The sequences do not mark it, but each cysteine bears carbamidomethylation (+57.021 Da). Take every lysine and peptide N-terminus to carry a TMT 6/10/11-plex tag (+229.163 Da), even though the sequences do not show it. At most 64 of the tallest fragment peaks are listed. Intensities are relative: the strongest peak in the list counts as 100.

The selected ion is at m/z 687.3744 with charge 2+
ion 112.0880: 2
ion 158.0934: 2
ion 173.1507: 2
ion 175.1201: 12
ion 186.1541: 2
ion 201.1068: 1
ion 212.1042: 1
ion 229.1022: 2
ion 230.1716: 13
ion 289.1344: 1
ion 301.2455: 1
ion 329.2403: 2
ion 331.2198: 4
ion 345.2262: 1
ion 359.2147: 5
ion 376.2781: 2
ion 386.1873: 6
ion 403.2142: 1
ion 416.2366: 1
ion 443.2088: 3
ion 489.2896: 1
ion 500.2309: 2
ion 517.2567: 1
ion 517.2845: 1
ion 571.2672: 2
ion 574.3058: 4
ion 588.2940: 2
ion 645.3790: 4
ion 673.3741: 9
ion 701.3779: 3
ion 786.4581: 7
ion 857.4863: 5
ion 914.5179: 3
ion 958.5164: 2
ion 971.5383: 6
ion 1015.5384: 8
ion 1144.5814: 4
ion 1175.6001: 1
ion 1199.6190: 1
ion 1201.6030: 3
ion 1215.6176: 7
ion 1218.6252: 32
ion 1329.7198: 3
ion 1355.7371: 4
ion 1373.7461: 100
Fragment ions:
175.1201	y1
403.2142	y3
517.2567	y5
588.2940	y6
701.3779	y7
958.5164	y10
1015.5384	y11
359.2147	b1
416.2366	b2
517.2845	b3
574.3058	b4
673.3741	b5
786.4581	b6
914.5179	b8
971.5383	b9
158.0934	y1-NH3
289.1344	y2-NH3
386.1873	y3-NH3
443.2088	y4-NH3
500.2309	y5-NH3
571.2672	y6-NH3
331.2198	a1
489.2896	a3
645.3790	a5
1373.7461	p
212.1042	internal GGP
112.0880	immonium R-NH3
230.1716	intact tag
Leading candidate: EGTGVIAGGPMR (99%)
Mods: only the fixed ones | Formula: C55[13C]4H101N16[15N]O18S | Calculated mass: 1372.7336 Da | Precursor error: +0.5 ppm | Matched intensity: 74% | Taxon: Cupriavidus necator | Observed mass: 1372.734 Da | Order not shown by the fragments: P10-M11

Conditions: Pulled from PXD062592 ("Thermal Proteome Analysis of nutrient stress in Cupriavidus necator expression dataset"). Species: Cupriavidus necator H16. Experimental condition: strain: H16; material: cells. The digestion used trypsin. These spectra were measured on Q Exactive. Processing: isotope clusters collapsed and converted to charge 1; other peaks left as measured.